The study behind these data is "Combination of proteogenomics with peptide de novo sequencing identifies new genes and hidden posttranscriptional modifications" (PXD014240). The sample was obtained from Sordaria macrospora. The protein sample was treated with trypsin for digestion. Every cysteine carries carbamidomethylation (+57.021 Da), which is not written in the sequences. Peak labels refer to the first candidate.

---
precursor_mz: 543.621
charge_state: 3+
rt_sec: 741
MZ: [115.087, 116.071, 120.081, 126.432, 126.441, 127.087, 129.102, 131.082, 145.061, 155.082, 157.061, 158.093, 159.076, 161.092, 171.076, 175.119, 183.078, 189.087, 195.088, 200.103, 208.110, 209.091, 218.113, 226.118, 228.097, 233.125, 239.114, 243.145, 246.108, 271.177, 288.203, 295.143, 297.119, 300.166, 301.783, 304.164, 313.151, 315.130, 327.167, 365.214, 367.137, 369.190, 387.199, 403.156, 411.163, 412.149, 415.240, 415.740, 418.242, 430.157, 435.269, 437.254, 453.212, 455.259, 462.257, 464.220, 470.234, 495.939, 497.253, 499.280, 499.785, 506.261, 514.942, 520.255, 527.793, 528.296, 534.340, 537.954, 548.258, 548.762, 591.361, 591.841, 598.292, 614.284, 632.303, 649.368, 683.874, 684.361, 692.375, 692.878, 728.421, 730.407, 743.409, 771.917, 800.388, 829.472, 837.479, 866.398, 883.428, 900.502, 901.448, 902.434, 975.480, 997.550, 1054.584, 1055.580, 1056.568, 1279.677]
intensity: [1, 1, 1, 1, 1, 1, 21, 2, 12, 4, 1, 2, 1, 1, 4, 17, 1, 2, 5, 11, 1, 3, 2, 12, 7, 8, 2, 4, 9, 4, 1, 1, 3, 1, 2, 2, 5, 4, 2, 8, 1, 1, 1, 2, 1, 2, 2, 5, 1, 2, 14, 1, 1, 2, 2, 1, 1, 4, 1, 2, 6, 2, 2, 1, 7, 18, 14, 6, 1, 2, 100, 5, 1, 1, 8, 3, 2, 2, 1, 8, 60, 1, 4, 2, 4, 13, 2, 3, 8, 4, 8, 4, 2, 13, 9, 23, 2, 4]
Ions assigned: {"591.36": "y_5", "728.42": "y_6", "175.12": "y_1", "435.27": "y_3", "534.34": "y_4", "829.47": "y_7", "997.55": "y_9", "226.12": "int. GPA", "145.06": "b_2", "1054.58": "y_10", "246.11": "b_3", "883.43": "b_10-H2O", "901.45": "b_10", "632.30": "b_7", "527.79": "y_10++", "228.10": "b_3-H2O", "537.95": "precursor-NH3+++", "591.84": "y_11++", "195.09": "int. HG", "155.08": "int. GP", "171.08": "int. TS-H2O", "315.13": "b_4-H2O", "900.50": "y_8", "243.15": "int. NK", "1279.68": "y_12-NH3", "800.39": "b_9", "271.18": "y_2-NH3", "415.24": "y_7++", "218.11": "a_3", "327.17": "int. GPAT", "499.28": "y_9++", "239.11": "int. TH", "131.08": "int. GT-CO", "304.16": "int. GVF", "430.16": "b_5-NH3", "189.09": "int. TS", "683.87": "y_13-NH3++", "158.09": "y_1-NH3", "127.09": "int. GP-CO", "161.09": "int. TS-CO", "159.08": "int. GT", "387.20": "int. SNKG", "692.38": "y_13++", "120.08": "F immonium", "300.17": "int. NKG", "418.24": "y_3-NH3", "288.20": "y_2", "614.28": "b_7-H2O", "548.26": "b_12++"}
Candidate: SGTSNKGPATHGVFLR, probability 99%
Elemental formula: C70H113N23O22
Monoisotopic mass: 1627.8431 Da
Explained intensity: 68%
From protein: alpha-glucosidase (SMACR_08660, A0A8S8ZKC9)
Organism: Sordaria macrospora
Precursor neutral mass: 1627.841 Da
Order not shown by the fragments: S1-G2, S4-N5